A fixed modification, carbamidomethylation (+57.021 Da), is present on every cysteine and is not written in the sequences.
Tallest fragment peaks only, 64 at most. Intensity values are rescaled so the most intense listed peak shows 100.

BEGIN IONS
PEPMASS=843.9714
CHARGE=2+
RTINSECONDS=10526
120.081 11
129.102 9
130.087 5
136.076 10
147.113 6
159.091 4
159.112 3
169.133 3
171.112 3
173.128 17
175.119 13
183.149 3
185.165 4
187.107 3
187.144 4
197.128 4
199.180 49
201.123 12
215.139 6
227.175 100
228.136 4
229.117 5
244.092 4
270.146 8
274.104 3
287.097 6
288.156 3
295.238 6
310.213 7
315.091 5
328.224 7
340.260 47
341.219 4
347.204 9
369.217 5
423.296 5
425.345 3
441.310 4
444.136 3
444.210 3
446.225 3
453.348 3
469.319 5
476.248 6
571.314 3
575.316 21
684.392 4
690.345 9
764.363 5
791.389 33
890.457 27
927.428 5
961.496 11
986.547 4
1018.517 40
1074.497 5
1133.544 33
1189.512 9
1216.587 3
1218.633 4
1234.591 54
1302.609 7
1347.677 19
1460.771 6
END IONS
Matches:
1. LLLLTDGAVTDVEATR, 0.99
Molecular formula: C73H127N19O26 | Precursor error: +4.9 ppm | Protein: Copine-1 (CPNE1, Q99829) | Protein positions: 417-432 | Protein's organism: Homo sapiens
What each peak is: 227.175 (b2); 1234.591 (y12); 199.180 (a2); 340.260 (b3); 1018.517 (y10); 791.389 (y7); 1133.544 (y11); 890.457 (y8); 575.316 (y5); 1347.677 (y13); 173.128 (int(VT-CO)); 175.119 (y1); 201.123 (int(VT)); 961.496 (y9); 347.204 (y3); 690.345 (y6); 328.224 (int(LLT)); 310.213 (int(LLT-H2O)); 215.139 (int(LT)); 1460.771 (y14); 476.248 (y4); 229.117 (int(VE)); 228.136 (int(GAV)); 441.310 (int(LLLT)); 187.144 (int(LT-CO)); 197.128 (int(LT-H2O)); 244.092 (int(DGA)); 1216.587 (y12-H2O); 453.348 (b4); 171.112 (int(AV)); 274.104 (int(TDG))

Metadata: Sample from Homo sapiens. Sample details: material: cell line; strain: OVSAHO. The method of fragmentation was HCD.